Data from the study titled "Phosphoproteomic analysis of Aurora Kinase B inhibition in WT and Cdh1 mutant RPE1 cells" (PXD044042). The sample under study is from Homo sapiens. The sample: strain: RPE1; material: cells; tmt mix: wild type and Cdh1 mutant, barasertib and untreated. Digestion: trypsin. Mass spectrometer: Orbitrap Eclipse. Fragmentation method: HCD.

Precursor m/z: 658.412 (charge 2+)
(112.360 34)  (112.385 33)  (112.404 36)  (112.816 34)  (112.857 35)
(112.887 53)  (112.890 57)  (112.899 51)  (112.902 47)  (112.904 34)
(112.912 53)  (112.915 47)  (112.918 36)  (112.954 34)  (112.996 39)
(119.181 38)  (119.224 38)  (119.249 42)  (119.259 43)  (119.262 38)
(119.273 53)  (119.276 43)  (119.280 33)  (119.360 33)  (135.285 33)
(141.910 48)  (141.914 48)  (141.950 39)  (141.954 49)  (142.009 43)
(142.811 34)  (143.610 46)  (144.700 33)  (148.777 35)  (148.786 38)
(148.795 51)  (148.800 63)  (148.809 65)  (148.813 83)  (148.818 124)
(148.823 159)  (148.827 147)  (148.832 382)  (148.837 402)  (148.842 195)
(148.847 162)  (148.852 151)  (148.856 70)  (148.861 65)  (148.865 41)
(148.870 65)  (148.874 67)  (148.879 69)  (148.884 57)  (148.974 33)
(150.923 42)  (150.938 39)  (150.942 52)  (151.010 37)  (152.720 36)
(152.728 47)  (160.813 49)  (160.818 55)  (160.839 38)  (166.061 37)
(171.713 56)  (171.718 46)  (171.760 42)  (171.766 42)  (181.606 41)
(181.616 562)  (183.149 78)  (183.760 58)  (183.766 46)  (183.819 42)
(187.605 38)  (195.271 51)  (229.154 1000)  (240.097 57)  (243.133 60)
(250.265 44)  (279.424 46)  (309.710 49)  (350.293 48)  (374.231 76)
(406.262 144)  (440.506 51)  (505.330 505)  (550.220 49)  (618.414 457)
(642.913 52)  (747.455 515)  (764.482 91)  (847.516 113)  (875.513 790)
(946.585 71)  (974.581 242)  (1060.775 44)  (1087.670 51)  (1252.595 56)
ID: [+304.2071]-TVLEQVLPI (confident)
Modified residues: a TMTpro tag on the N-terminus | Formula: C55[13C]7H107N11[15N]2O17 | Explained intensity: 39% | Protein: DnaJ homolog subfamily B member 1 (DNAJB1, P25685) | Location: 332-340 | Order not fixed by the main ion series: P8-I9
Peak labels: 229.154 y2, 406.262 b1, 505.330 b2, 618.414 b3, 747.455 b4, 847.516 a5, 875.513 b5, 946.585 a6, 974.581 b6, 1087.670 b7